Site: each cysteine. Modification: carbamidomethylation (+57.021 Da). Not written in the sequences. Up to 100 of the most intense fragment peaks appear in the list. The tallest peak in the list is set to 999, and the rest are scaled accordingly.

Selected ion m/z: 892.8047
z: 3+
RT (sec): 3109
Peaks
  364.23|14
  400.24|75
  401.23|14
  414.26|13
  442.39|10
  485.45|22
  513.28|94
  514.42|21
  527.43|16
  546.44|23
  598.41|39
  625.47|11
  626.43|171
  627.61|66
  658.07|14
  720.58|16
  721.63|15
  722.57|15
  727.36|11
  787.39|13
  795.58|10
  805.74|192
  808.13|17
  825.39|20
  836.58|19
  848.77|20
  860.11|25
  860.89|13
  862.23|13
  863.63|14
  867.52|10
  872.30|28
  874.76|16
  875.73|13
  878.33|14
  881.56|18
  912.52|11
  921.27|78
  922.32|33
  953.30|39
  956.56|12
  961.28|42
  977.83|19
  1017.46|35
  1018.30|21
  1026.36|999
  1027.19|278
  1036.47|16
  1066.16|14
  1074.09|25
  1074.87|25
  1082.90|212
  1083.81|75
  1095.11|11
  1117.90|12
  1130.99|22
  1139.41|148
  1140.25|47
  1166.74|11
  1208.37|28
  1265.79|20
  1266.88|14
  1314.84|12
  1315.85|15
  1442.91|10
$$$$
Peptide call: VYHLIPLPEGDKGPFQPLEGVQDK
Confidence: 99%
Could also be: none in contention
Modified residues: none
Explained intensity: 63%
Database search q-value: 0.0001
From protein: SAM-dependent MTase RsmB/NOP-type domain-containing protein (Tb11.01.8230, Q381D3)
Position in protein: 582-605
Organism: Trypanosoma brucei
Observed mass: 2675.392 Da
Order taken from the database: P6-L7, P8-E19, G20-D23
Peak annotations:
mz,ion
546.44,y(5)
921.27,y(17)^2
1026.36,y(19)^2
1082.90,y(20)^2
1139.41,y(21)^2
805.74,y(22)^3
860.11,y(23)^3
400.24,b(3)
513.28,b(4)
626.43,b(5)
1265.79,b(23)^2
401.23,b(3) M+1
514.42,b(4) M+1
627.61,b(5) M+1

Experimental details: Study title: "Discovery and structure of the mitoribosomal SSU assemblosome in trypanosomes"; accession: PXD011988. Sample organism: Trypanosoma brucei brucei TREU927. Affinity-purified small subunit assembly intermediate of the Trypanosoma brucei mitochondrial ribosome was analysed by LC-MS/MS to inventory mitoribosomal proteins and maturation factors. The inventory supported a cryo-EM structure. No comparison groups are designed. Digestion: trypsin. Acquisition was done on LTQ Orbitrap Elite. Fragment m/z values are accurate only to about 0.5.